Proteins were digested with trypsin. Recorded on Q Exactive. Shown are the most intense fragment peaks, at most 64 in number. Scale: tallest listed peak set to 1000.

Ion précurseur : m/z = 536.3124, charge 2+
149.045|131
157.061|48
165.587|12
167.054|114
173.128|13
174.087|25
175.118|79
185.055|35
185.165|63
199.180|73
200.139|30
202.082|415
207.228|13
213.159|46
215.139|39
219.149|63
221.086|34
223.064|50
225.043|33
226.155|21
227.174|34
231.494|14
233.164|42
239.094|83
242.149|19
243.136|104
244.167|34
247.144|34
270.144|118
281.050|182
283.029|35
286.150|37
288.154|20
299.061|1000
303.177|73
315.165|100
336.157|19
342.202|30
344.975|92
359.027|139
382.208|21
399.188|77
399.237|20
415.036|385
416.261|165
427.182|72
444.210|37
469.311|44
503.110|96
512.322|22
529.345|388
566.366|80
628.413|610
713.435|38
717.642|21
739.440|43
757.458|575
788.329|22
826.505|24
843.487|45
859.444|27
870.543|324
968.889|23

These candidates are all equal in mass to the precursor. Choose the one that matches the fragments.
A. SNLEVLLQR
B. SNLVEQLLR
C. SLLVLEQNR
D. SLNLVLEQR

Answer: A (SNLEVLLQR). Matches (b and y ions) = 10 for A, 6 for B, 1 for C and 4 for D.

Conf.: confident, 99%
Annotation:
| m/z | ion |
|---|---|
| 174.087 | a2 |
| 175.118 | y1 |
| 185.055 | b2-NH3 |
| 185.165 | internal VL-CO |
| 199.180 | internal LL-CO |
| 202.082 | b2 |
| 213.159 | internal VL |
| 215.139 | internal LE-CO |
| 227.174 | internal LL |
| 242.149 | internal LQ |
| 243.136 | internal LE |
| 286.150 | y2-NH3 |
| 303.177 | y2 |
| 315.165 | b3 |
| 342.202 | internal LEV |
| 399.237 | y3-NH3 |
| 416.261 | y3 |
| 427.182 | b4-NH3 |
| 444.210 | b4 |
| 512.322 | y4-NH3 |
| 529.345 | y4 |
| 628.413 | y5 |
| 739.440 | y6-H2O |
| 757.458 | y6 |
| 870.543 | y7 |